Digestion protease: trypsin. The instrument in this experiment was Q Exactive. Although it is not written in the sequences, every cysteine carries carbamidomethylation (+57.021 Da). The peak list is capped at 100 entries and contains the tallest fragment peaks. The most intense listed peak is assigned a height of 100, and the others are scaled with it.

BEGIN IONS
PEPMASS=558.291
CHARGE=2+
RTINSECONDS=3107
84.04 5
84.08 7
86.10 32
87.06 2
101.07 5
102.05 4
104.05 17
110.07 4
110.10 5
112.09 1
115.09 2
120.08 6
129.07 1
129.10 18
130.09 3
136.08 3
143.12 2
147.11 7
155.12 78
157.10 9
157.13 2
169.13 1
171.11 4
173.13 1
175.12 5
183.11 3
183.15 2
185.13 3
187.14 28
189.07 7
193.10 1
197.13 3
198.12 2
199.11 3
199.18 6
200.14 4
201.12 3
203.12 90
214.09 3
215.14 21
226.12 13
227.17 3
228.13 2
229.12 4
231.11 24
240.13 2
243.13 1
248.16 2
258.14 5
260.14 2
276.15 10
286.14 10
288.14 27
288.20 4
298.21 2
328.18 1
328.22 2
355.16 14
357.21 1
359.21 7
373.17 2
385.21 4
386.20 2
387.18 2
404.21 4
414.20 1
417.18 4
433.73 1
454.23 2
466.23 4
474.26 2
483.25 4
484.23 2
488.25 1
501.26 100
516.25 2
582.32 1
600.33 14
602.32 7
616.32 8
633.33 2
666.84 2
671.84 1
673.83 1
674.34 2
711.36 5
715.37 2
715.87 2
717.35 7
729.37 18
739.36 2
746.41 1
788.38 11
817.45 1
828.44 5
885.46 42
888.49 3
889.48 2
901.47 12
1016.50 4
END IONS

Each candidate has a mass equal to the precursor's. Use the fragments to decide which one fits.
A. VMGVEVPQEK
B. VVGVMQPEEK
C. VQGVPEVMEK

Chosen: A (VMGVEVPQEK). Matched b and y ions per candidate: 12 for A, 3 for B and 4 for C.

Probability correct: 0.99
Peaks accounted for: 84.04 [imm(E-H2O)]; 84.08 [imm(K-NH3)]; 101.07 [imm(Q)]; 102.05 [imm(E)]; 104.05 [imm(M)]; 129.10 [y1-H2O]; 130.09 [y1-NH3]; 147.11 [y1]; 157.10 [GV internal]; 169.13 [VP-CO internal]; 189.07 [MG internal]; 197.13 [VP internal]; 198.12 [PQ-CO internal]; 201.12 [VE-CO internal]; 203.12 [a2]; 226.12 [PQ internal]; 229.12 [VE internal]; 231.11 [b2]; 258.14 [y2-H2O]; 260.14 [a3]; 276.15 [y2]; 286.14 [GVE internal]; 288.14 [b3]; 328.18 [VEV internal]; 355.16 [PQE internal]; 385.21 [GVEV internal]; 386.20 [y3-H2O]; 387.18 [y3-NH3]; 404.21 [y3]; 417.18 [MGVE internal]; 454.23 [EVPQ internal]; 483.25 [y4-H2O]; 484.23 [y4-NH3]; 488.25 [a5]; 501.26 [y4]; 516.25 [b5]; 582.32 [y5-H2O]; 600.33 [y5]; 711.36 [y6-H2O]; 729.37 [y6]; 828.44 [y7]; 885.46 [y8]; 1016.50 [y9]